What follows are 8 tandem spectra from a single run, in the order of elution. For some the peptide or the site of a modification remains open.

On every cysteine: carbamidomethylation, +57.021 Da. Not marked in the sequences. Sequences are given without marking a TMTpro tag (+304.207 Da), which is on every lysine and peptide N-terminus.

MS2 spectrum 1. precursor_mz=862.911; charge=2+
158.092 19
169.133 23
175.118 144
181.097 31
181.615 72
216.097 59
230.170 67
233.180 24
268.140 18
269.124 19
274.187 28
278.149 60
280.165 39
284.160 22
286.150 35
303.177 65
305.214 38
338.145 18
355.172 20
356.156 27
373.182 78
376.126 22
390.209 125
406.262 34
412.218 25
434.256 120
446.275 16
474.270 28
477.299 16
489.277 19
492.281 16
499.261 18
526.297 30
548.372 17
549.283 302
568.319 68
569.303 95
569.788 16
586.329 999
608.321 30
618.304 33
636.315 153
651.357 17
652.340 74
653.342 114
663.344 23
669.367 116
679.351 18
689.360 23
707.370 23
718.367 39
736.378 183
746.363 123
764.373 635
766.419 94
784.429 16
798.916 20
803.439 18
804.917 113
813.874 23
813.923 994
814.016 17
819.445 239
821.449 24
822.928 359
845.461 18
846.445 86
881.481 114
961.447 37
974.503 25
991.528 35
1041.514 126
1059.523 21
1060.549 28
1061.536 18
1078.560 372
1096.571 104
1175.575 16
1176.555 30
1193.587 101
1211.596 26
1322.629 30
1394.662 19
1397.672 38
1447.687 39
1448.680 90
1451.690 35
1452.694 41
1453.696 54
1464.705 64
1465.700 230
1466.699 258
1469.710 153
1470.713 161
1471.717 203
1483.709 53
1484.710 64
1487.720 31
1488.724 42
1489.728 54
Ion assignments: 158.092: y1-NH3, 175.118: y1, 216.097: int SQ, 284.160: int PVS, 286.150: y2-NH3, 303.177: y2, 305.214: cleaved tag, 373.182: y3-NH3, 376.126: int PPT(ph), 390.209: y3, 406.262: a1, 412.218: int PVSQ, 434.256: b1, 489.277: y4, 549.283: b2, 568.319: y5-H2O, 569.303: y5-NH3, 586.329: y5, 608.321: a3, 618.304: b3-H2O, 636.315: b3, 669.367: y6-H3PO4, 736.378: a4, 746.363: b4-H2O, 764.373: b4, 766.419: y7-H3PO4, 813.923: parent-H3PO4^2, 961.447: y8, 991.528: y9-H3PO4, 1041.514: b7-H3PO4, 1078.560: y10-H3PO4, 1193.587: y11-H3PO4
Rank 1: EDSQPPT(ph)PVSQR (99%)

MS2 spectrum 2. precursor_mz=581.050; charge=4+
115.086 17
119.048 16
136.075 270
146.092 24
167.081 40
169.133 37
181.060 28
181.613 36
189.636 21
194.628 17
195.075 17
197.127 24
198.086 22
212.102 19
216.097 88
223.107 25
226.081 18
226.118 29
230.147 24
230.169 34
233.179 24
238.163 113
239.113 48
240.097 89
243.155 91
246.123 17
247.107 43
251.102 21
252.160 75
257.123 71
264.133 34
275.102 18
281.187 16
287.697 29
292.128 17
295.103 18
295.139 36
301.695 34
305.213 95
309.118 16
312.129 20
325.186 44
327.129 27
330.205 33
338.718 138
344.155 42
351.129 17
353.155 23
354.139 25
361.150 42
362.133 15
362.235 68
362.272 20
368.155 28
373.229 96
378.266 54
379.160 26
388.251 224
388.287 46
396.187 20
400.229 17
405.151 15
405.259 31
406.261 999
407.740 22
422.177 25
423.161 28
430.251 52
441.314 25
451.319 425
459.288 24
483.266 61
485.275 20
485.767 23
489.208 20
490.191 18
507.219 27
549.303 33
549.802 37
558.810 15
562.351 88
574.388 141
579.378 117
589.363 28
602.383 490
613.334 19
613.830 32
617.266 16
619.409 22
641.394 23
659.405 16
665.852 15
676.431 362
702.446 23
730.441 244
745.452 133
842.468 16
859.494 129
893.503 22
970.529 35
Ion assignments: 136.075: Y immonium, 169.133: int PV-CO, 197.127: int PV, 198.086: int SQ-H2O, 216.097: int SQ, 223.107: int YS-CO, 226.118: int PQ, 251.102: int YS, 257.123: int QQ, 264.133: int QY-CO, 292.128: int QY, 305.213: cleaved tag, 325.186: int PVQ, 330.205: y3-NH3^2, 338.718: y3^2, 344.155: int SQQ, 361.150: int QYS-H2O, 373.229: y4-H3PO4^2, 378.266: a1, 379.160: int QYS, 406.261: b1, 430.251: y5-H3PO4^2, 451.319: y1, 507.219: int QYSQ, 562.351: y2-NH3, 574.388: a3, 579.378: y2, 602.383: b3, 659.405: y3-NH3, 665.852: y9-H3PO4^2, 676.431: y3, 702.446: a4, 730.441: b4, 745.452: y4-H3PO4, 859.494: y5-H3PO4, 893.503: b5
Rank 1: TPVQYSQQQNS(ph)PQK (99%)

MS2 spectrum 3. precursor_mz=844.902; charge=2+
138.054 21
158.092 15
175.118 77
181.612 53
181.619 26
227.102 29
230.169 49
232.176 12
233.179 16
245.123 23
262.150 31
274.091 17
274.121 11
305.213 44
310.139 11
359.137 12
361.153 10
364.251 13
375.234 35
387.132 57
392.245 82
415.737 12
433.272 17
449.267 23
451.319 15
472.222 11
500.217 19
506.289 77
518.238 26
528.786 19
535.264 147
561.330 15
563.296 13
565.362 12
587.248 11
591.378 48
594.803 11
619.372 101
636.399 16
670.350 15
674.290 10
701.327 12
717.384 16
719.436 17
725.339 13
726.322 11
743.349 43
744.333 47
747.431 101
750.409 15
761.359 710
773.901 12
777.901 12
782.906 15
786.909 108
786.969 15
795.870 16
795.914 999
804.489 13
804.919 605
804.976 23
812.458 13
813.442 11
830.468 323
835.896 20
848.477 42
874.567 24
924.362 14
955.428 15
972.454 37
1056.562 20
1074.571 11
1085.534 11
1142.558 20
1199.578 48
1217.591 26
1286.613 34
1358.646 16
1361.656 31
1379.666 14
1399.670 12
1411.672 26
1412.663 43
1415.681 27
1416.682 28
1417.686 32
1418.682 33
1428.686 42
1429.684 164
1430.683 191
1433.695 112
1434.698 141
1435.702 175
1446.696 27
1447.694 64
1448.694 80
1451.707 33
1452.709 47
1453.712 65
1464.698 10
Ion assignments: 158.092: y1-NH3, 175.118: y1, 227.102: int PE, 245.123: y2-NH3, 262.150: y2, 274.121: int CL, 305.213: cleaved tag, 361.153: int CLS, 364.251: a1, 375.234: y3, 387.132: int PEC, 392.245: b1, 449.267: b2, 500.217: int PECL, 506.289: b3, 518.238: y4-NH3, 535.264: y4, 587.248: int PECLS, 591.378: a4, 619.372: b4, 719.436: a5, 743.349: y6-H2O, 744.333: y6-NH3, 747.431: b5, 761.359: y6, 795.914: parent-H3PO4^2, 830.468: b6-H3PO4, 835.896: parent-H2O^2, 924.362: y7-H2O, 972.454: y8-H3PO4, 1056.562: b8-H3PO4, 1085.534: y9-H3PO4, 1142.558: y10-H3PO4, 1199.578: y11-H3PO4
Rank 1: SGGLQT(ph)PECLSR (99%)

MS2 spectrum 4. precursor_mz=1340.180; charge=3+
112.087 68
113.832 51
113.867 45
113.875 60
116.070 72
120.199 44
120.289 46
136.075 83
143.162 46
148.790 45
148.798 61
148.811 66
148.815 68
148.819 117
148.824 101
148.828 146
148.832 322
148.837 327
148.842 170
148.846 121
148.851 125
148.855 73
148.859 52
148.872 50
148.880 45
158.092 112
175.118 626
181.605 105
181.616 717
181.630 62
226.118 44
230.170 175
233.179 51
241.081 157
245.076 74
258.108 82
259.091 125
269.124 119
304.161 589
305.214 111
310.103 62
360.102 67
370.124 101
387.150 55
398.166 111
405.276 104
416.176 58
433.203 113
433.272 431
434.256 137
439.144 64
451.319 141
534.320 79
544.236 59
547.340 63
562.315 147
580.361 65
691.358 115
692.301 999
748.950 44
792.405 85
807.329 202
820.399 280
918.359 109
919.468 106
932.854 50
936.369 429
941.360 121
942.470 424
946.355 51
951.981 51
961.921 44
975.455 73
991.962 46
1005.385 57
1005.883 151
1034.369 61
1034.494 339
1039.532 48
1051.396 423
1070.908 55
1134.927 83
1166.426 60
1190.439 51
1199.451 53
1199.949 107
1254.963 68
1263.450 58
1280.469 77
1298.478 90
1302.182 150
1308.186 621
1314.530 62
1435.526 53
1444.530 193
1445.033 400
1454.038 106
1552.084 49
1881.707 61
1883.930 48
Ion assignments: 112.087: R-NH3 immonium, 136.075: Y immonium, 158.092: y1-NH3, 175.118: y1, 241.081: int EE-H2O, 245.076: int DE, 258.108: int QE, 259.091: int EE, 304.161: y2, 305.214: cleaved tag, 360.102: int DDE, 387.150: int QEE, 405.276: a1, 416.176: y3-NH3, 433.203: y3, 433.272: b1, 534.320: a2, 544.236: y4-NH3, 562.315: b2, 691.358: b3, 692.301: y5, 792.405: a4, 807.329: y6, 820.399: b4, 918.359: y7-H2O, 919.468: b5, 936.369: y7, 1005.385: y16^2, 1034.369: y8-NH3, 1034.494: b6, 1051.396: y8, 1166.426: y9, 1190.439: y19-NH3^2, 1254.963: y20-NH3^2, 1280.469: y10, 1298.478: y21-NH3^2
Rank 1: QEEEVDY(ph)ESEEEEEREGEENDDEDMQEER (60%) / QEEEVDYES(ph)EEEEEREGEENDDEDMQEER (35%)

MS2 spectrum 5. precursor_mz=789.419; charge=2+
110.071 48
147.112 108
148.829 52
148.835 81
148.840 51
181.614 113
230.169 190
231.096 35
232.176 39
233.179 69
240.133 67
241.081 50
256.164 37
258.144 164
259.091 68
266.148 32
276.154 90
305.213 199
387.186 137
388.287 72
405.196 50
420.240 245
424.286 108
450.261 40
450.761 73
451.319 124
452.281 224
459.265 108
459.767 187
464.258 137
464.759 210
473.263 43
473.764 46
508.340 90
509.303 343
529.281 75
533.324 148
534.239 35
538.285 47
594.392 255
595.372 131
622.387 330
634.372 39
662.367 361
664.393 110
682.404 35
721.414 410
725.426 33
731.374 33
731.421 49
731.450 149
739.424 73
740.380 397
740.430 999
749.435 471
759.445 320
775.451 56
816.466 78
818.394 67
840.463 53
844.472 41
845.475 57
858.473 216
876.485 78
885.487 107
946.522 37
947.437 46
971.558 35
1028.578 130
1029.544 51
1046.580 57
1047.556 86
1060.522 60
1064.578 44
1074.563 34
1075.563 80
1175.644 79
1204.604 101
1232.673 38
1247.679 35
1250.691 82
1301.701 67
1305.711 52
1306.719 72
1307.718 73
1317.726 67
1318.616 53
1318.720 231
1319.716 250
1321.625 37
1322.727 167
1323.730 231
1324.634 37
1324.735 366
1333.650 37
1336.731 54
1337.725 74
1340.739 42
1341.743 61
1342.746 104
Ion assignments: 110.071: H immonium, 305.213: cleaved tag, 424.286: a1, 451.319: y1, 452.281: b1, 508.340: y2, 509.303: b2, 594.392: a3, 595.372: y3, 622.387: b3, 664.393: y4-H3PO4, 721.414: y5-H3PO4, 731.450: a4, 740.430: parent-H3PO4^2, 759.445: b4, 816.466: b5, 858.473: y6-H3PO4, 885.487: b6-H3PO4, 971.558: y7-H3PO4, 1028.578: y8-H3PO4, 1029.544: b8-H3PO4
Rank 1: FGLHGS(ph)SGK (99%)

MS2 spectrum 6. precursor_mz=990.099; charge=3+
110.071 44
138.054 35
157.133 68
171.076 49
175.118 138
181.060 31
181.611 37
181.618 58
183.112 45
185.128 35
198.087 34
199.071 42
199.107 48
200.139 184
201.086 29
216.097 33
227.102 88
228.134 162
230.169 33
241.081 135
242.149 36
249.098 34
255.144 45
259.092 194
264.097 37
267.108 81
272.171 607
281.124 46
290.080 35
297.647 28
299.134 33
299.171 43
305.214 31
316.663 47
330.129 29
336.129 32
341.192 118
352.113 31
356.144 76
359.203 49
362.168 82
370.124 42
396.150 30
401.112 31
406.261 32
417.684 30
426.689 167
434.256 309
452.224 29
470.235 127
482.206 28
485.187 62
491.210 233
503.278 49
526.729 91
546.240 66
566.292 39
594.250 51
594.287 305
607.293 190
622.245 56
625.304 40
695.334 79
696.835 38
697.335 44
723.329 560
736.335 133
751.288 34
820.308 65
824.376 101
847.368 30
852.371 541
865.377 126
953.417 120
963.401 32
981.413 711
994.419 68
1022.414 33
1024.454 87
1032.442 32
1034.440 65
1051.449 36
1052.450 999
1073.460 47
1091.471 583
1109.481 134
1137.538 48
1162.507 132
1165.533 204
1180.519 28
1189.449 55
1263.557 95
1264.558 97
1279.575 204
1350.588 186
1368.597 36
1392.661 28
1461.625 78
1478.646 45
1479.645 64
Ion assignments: 110.071: H immonium, 157.133: int AI-CO, 175.118: y1, 185.128: int AI, 198.087: int QS-H2O, 199.107: int PE-CO, 200.139: int IN-CO, 201.086: int EA, 216.097: int QS, 227.102: int PE, 228.134: int IN, 241.081: int EE-H2O, 242.149: int IQ, 249.098: int EH-H2O, 255.144: y2-NH3, 259.092: int EE, 267.108: int EH, 272.171: y2, 290.080: int CE, 299.171: int AIN, 305.214: cleaved tag, 330.129: int EEA, 341.192: y3-H3PO4, 356.144: int PEE, 396.150: int EEH, 406.261: a1, 434.256: b1, 470.235: y4-H3PO4, 485.187: int PEEE, 546.240: y9-H3PO4^2, 566.292: a2, 594.287: b2, 607.293: y5-H3PO4, 622.245: int PEEEH, 695.334: a3, 723.329: b3, 736.335: y6-H3PO4, 751.288: int PEEEHE, 824.376: a4, 852.371: b4, 865.377: y7-H3PO4, 953.417: a5, 963.401: b5-H2O, 981.413: b5, 994.419: y8-H3PO4, 1024.454: a6, 1034.440: b6-H2O, 1052.450: b6, 1091.471: y9-H3PO4, 1137.538: a7, 1162.507: y10-H3PO4, 1165.533: b7, 1189.449: y9, 1263.557: y11-H3PO4, 1264.558: y11-H3PO4 M+1, 1279.575: b8, 1350.588: y12-H3PO4, 1392.661: b9, 1478.646: y13-H3PO4, 1479.645: y13-H3PO4 M+1
Rank 1: ECEEEAINIQSTAPEEEHES(ph)PR (99%)

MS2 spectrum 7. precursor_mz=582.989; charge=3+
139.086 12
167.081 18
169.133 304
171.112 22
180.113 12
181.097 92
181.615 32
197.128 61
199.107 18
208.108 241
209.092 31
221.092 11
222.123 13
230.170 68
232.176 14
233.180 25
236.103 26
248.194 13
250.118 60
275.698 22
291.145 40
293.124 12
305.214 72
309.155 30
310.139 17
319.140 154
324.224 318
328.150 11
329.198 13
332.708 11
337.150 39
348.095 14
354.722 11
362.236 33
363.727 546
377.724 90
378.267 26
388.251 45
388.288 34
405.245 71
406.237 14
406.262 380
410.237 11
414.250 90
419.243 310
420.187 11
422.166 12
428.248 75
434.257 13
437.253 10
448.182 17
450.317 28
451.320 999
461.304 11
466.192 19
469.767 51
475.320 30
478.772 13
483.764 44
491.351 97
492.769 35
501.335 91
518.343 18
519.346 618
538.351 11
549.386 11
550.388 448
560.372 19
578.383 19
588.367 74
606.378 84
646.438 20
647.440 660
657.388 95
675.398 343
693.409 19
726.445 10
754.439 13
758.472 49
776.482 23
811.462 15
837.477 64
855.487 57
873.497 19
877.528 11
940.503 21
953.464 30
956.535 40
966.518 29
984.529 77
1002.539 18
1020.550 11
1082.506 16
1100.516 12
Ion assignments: 169.133: int PV-CO, 171.112: int PT-CO, 181.097: int PT-H2O, 197.128: int PV, 199.107: int PT, 275.698: y2^2, 305.214: cleaved tag, 310.139: int PTE-H2O, 324.224: y3^2, 328.150: int PTE, 378.267: a1, 406.262: b1, 451.320: y1, 491.351: a2, 501.335: b2-H2O, 519.346: b2, 550.388: y2, 578.383: a3, 588.367: b3-H2O, 606.378: b3, 647.440: y3, 675.398: b4-H3PO4, 758.472: y4-H2O, 776.482: y4, 873.497: b6-H3PO4, 877.528: y5, 953.464: b6-H2O, 1002.539: b7-H3PO4, 1082.506: b7-H2O, 1100.516: b7
Rank 1: TLSS(ph)PTEPVK (95%)

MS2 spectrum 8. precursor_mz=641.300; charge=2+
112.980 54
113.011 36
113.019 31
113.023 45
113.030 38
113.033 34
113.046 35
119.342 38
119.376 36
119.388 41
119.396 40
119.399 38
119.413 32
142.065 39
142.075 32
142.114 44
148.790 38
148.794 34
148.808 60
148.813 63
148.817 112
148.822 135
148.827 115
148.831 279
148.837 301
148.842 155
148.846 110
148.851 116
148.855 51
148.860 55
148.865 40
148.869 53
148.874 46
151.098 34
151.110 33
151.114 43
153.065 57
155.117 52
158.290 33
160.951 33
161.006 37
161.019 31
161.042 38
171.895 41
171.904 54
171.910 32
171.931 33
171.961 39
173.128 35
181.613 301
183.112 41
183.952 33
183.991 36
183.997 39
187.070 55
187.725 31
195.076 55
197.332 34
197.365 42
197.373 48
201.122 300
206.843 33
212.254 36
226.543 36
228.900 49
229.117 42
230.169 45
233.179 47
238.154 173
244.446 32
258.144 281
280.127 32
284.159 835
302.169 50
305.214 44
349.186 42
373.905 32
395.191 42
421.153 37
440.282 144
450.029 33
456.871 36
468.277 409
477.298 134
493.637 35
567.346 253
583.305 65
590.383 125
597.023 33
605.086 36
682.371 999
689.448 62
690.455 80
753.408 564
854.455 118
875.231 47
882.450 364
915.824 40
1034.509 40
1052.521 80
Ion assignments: 201.122: y2-H3PO4, 302.169: y3-H3PO4, 305.214: cleaved tag, 440.282: a1, 468.277: b1, 567.346: b2, 682.371: b3, 753.408: b4, 854.455: a5, 882.450: b5, 1052.521: b7-H3PO4
Rank 1: YVDAETS(ph)L (90%) / YVDAET(ph)SL (5%)

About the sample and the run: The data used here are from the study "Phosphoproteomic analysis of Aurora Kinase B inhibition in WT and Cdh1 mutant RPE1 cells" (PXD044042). Source species: Homo sapiens. Experimental condition: strain: RPE1; material: cells; tmt mix: wild type and Cdh1 mutant, barasertib and untreated. Digest: trypsin. Recorded with HCD fragmentation (instrument: Orbitrap Eclipse).